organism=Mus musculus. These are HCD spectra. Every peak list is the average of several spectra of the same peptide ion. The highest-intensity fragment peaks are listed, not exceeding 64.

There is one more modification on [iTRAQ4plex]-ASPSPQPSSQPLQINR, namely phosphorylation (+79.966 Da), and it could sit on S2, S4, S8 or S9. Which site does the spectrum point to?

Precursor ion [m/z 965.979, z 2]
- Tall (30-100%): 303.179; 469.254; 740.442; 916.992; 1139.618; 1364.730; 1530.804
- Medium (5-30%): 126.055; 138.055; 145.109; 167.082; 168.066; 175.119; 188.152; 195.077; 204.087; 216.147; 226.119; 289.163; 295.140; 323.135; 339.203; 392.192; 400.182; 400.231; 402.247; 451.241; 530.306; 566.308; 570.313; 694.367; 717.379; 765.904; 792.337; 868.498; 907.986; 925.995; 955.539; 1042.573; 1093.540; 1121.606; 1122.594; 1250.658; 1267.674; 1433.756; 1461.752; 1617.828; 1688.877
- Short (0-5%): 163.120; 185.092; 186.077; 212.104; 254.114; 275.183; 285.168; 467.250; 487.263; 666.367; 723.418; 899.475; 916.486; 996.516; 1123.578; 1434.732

The site that agrees with b2 at 303.179 and b3 at 400.231 is S4 and not S2. Fits S4, not S8: y10++ at 570.313, y10 at 1139.618 and y12 at 1364.730. The observation of y10++ at 570.313, y10 at 1139.618 and y12 at 1364.730 is consistent with S4 and inconsistent with S9. Result: site S4, [iTRAQ4plex]-ASPS[Phospho]PQPSSQPLQINR.

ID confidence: 0.99
Peak labels: 145.109: tag ion, 167.082: internal SP-H2O, 175.119: y1, 185.092: internal SP, 188.152: a1, 216.147: b1, 226.119: internal PQ, 275.183: a2, 285.168: b2-H2O, 289.163: y2, 303.179: b2, 339.203: internal QPL, 400.182: internal QPSS, 400.231: b3, 402.247: y3, 469.254: b4-H3PO4, 530.306: y4, 566.308: b5-H3PO4, 570.313: y10++, 694.367: b6-H3PO4, 717.379: y13-H3PO4++, 723.418: y6-NH3, 740.442: y6, 765.904: y14-H3PO4++, 792.337: b6, 868.498: y7, 916.992: p-H3PO4++, 955.539: y8, 1042.573: y9, 1093.540: b10-H3PO4, 1121.606: y10-H2O, 1122.594: y10-NH3, 1139.618: y10, 1250.658: y11-NH3, 1267.674: y11, 1364.730: y12, 1433.756: y13-H3PO4, 1530.804: y14-H3PO4, 1617.828: y15-H3PO4